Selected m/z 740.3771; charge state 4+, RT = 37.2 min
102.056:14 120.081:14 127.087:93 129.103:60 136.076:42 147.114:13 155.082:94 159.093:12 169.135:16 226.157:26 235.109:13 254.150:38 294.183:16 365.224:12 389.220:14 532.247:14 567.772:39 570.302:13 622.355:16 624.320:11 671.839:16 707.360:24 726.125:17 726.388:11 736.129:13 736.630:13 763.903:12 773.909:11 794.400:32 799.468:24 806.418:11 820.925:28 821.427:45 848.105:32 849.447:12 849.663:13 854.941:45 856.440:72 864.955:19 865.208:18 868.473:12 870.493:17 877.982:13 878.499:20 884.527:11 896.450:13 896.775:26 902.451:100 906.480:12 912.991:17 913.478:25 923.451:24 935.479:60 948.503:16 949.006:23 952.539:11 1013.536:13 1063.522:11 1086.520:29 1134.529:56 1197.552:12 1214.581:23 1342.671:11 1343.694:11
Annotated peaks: 102.056 (E immonium), 120.081 (F immonium), 127.087 (a2), 129.103 (y1-H2O), 136.076 (Y immonium), 147.114 (y1), 155.082 (b2), 226.157 (a3), 254.150 (b3), 294.183 (y2), 365.224 (y3), 532.247 (b9 2+), 567.772 (b10 2+), 622.355 (y5), 624.320 (b11 2+), 671.839 (y11 2+), 707.360 (y12 2+), 726.125 (y25 4+), 736.129 (precursor-NH3 4+), 763.903 (y13 2+), 794.400 (y7), 820.925 (y14 2+), 821.427 (y14 2+ iso1), 848.105 (y22 3+), 856.440 (y15 2+), 902.451 (y23 3+), 912.991 (y16 2+), 923.451 (y8), 935.479 (y24 3+), 948.503 (y17 2+), 949.006 (y17 2+ iso1), 1086.520 (y9), 1134.529 (b10), 1197.552 (y10-NH3), 1214.581 (y10), 1342.671 (y11)
Suggested sequence: GPVYMRTEEAIANLAKQYEGDEKAFK (secure, 99%)
Formula: C131H204N34O42S | Protein match: Adenylyl-sulfate reductase (DEACI_0465, A0A8S0XAH9) | Protein positions: 313-338 | Observed mass: 2957.479 Da

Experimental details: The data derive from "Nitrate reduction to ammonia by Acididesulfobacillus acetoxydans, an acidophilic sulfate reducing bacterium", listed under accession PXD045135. The sample under study is from Acididesulfobacillus acetoxydans. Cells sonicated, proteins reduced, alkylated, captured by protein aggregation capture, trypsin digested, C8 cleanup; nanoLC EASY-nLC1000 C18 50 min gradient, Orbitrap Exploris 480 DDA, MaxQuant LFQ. The sample: strain: DSM 29876; material: cells; medium: anoxic basal medium with glycerol and yeast extract; time: mid-exponential phase; treatment: sulfate as electron acceptor (20 mM sulfate). Digestion was done with trypsin. Fragmentation: HCD; instrument: Orbitrap Exploris 480.